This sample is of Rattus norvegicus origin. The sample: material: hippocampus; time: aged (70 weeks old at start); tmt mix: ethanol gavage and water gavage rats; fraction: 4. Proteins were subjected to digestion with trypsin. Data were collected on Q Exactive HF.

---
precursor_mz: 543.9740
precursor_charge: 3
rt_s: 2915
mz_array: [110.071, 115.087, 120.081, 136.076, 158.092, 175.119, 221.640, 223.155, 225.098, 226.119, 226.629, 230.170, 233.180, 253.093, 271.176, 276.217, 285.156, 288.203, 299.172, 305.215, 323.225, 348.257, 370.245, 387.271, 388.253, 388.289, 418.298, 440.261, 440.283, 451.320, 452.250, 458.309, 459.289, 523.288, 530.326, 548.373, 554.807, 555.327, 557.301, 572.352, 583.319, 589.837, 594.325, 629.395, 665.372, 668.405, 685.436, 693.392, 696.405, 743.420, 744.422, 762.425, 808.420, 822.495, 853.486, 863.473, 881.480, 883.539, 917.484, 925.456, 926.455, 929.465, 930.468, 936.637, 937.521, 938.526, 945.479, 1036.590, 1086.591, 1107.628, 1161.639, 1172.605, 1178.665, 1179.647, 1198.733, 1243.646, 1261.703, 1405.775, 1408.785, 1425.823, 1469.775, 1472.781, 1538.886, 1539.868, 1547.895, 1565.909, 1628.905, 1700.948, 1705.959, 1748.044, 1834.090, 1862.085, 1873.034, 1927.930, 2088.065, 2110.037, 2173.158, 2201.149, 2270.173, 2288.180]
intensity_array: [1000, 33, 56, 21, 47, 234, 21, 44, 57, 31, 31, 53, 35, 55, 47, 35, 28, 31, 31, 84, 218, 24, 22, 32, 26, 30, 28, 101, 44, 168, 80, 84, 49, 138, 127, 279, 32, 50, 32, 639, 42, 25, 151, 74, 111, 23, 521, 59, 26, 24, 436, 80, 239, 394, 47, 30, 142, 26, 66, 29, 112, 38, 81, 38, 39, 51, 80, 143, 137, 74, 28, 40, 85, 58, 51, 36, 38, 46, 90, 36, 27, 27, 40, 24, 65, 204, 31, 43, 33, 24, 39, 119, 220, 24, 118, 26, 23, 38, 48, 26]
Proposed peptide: [TMTpro]-M[Oxidation]AAVDHINAVLR
Conf.: confident
PTMs: a TMTpro tag on the N-terminus and oxidation on M1 | Stretches of unproven order: none
Peak identities: Imm-H (110.071) | y1-NH3 (158.092) | y1 (175.119) | int DH-CO (225.098) | int DH (253.093) | y2-NH3 (271.176) | int NAV (285.156) | y2 (288.203) | int INA (299.172) | tag ion (305.215) | y3-NH3 (370.245) | y3 (387.271) | b1 (452.250) | y4 (458.309) | b2-CH4SO (459.289) | b2 (523.288) | b3-CH4SO (530.326) | y5-NH3 (555.327) | y5 (572.352) | y11 2+ (589.837) | b3 (594.325) | b4-CH4SO (629.395) | y6-NH3 (668.405) | y6 (685.436) | b4 (693.392) | b5-CH4SO (744.422) | b5 (808.420) | y7 (822.495) | b6-CH4SO (881.480) | a6 (917.484) | y8 (937.521) | b6 (945.479) | y9 (1036.590) | y10 (1107.628) | y11-NH3 (1161.639) | b8 (1172.605) | y11 (1178.665) | b9-CH4SO (1179.647) | b9 (1243.646)